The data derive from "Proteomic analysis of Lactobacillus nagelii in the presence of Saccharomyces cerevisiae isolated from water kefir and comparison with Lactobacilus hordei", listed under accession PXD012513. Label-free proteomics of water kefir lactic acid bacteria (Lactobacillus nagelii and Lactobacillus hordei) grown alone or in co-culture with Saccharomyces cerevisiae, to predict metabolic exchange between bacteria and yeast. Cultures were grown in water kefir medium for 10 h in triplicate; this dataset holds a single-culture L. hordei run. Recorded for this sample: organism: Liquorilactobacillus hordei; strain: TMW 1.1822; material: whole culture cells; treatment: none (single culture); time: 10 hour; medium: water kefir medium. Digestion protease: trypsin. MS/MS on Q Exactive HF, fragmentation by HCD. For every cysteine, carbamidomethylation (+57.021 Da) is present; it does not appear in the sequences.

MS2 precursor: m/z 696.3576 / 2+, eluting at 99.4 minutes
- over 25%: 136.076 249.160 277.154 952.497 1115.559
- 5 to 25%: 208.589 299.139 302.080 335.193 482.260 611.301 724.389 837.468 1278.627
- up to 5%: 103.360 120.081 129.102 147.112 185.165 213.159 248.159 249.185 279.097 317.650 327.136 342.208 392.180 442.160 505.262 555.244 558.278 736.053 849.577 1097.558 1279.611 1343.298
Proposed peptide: IYYDLLEFSTK - 99%
Mass error: -1.0 ppm
Share of listed intensity explained: 87%
Bonds covered: 10 of 10
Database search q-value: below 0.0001
Species: Liquorilactobacillus hordei
Residues whose order the peaks leave open: none
Matched peaks:
120.081	imm. F
129.102	y1-H2O
136.076	imm. Y
147.112	y1
248.159	y2
249.160	a2
277.154	b2
279.097	internal YD
335.193	y3
392.180	internal YDL
442.160	internal YYD
482.260	y4
505.262	internal YDLL
555.244	b4
558.278	y9^2+
611.301	y5
724.389	y6
837.468	y7
952.497	y8
1097.558	y9-H2O
1115.559	y9
1278.627	y10